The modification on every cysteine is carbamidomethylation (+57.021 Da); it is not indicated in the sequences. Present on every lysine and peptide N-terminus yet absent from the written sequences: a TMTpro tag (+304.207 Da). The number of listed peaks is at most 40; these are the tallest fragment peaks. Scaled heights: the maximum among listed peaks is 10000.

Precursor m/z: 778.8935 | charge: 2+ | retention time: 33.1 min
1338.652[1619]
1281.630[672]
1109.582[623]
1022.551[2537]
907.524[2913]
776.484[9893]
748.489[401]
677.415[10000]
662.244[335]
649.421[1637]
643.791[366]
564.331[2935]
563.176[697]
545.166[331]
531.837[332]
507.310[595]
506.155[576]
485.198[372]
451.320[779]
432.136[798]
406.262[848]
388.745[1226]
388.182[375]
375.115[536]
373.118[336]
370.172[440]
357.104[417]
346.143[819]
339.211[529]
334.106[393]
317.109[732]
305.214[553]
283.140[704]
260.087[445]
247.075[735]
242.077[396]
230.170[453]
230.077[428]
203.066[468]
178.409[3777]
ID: TTGIVMDSGDGVT
Assignment confidence: almost certain, 99%
PTMs: only the fixed ones | Elemental formula: C58[13C]7H110N14[15N]2O25S | Calculated mass: 1555.7724 Da | Error: +0.0 ppm | Matched intensity: 76% | Bond coverage: 10 of 12 | Peptide ends: one end was not made by the enzyme
Marked peaks: 677.415: b4, 776.484: b5, 564.331: b3, 907.524: b6, 1022.551: b7, 649.421: a4, 1338.652: b11, 406.262: b1, 346.143: int VMD, 247.075: int MD, 317.109: int SGDG, 1281.630: b10, 1109.582: b8, 507.310: b2, 305.214: tag ion, 375.115: int DSGD, 203.066: int DS, 260.087: int DSG, 230.077: int GDG, 748.489: a5, 242.077: int DSG-H2O, 334.106: int MDS

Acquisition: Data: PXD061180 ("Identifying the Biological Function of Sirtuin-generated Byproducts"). Species of origin: Homo sapiens. Experimental condition: strain: HCT116; material: cell lysate; extract: soluble fraction after 48-58 °C heat gradient; multiplexed treatments: water control, O-acetyl-ADP-ribose, ADP-ribose, nicotinamide, NAD, AMP (1 mM each). Proteins were subjected to digestion with trypsin. Acquisition details: instrument Orbitrap Fusion Lumos, fragmentation HCD.